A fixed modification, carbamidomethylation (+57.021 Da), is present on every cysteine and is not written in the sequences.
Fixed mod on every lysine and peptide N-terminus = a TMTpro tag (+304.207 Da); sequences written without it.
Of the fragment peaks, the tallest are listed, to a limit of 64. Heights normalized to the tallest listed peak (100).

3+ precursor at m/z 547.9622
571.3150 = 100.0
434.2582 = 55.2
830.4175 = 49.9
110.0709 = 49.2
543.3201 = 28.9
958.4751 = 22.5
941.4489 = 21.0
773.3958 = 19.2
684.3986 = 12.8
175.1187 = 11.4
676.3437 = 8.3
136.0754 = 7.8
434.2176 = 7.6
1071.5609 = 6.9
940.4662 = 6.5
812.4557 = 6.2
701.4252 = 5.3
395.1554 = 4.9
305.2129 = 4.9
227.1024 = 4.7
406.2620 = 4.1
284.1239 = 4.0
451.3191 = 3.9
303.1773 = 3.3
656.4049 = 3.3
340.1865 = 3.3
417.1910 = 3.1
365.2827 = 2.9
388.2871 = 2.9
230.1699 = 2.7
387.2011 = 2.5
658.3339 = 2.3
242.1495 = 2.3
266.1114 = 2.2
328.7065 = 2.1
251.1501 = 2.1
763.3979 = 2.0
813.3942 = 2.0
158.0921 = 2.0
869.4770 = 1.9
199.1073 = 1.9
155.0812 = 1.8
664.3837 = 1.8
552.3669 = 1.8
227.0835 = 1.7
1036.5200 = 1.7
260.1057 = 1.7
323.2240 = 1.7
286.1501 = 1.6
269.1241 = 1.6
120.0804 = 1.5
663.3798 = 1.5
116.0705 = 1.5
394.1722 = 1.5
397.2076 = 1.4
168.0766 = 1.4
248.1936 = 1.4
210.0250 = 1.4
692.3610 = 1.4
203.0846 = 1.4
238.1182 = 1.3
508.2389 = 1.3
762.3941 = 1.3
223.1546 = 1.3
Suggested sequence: EHLQGPELMQR
How sure: almost certain, 99%
Mods: only the fixed ones
Elemental formula: C64[13C]7H117N19[15N]2O21S
Error: +1.1 ppm
Bonds covered: 9 of 10
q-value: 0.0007
Observed mass: 1640.865 Da
Order not fixed by the main ion series: E7-L8
Fragment ions: 571.3150 (b2) | 434.2582 (b1) | 830.4175 (y7) | 110.0709 (Imm-H) | 543.3201 (a2) | 958.4751 (y8) | 941.4489 (y8-NH3) | 773.3958 (y6) | 684.3986 (b3) | 175.1187 (y1) | 676.3437 (y5) | 434.2176 (y3) | 1071.5609 (y9) | 940.4662 (y8-H2O) | 812.4557 (b4) | 305.2129 (whole tag) | 227.1024 (int. PE) | 406.2620 (a1) | 284.1239 (int. GPE) | 303.1773 (y2) | 656.4049 (a3) | 340.1865 (int. PEL) | 417.1910 (y3-NH3) | 387.2011 (y6++) | 658.3339 (y5-H2O) | 242.1495 (int. LQ) | 266.1114 (int. GPE-H2O) | 251.1501 (int. HL) | 813.3942 (y7-NH3) | 158.0921 (y1-NH3) | 869.4770 (b5) | 199.1073 (int. PE-CO) | 155.0812 (int. GP) | 260.1057 (int. MQ) | 286.1501 (y2-NH3) | 397.2076 (int. GPEL) | 223.1546 (int. HL-CO)

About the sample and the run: The protein sample was treated with trypsin for digestion. Acquisition was done on Orbitrap Exploris 480. Charge deconvolution was applied to those fragments whose charge was readable.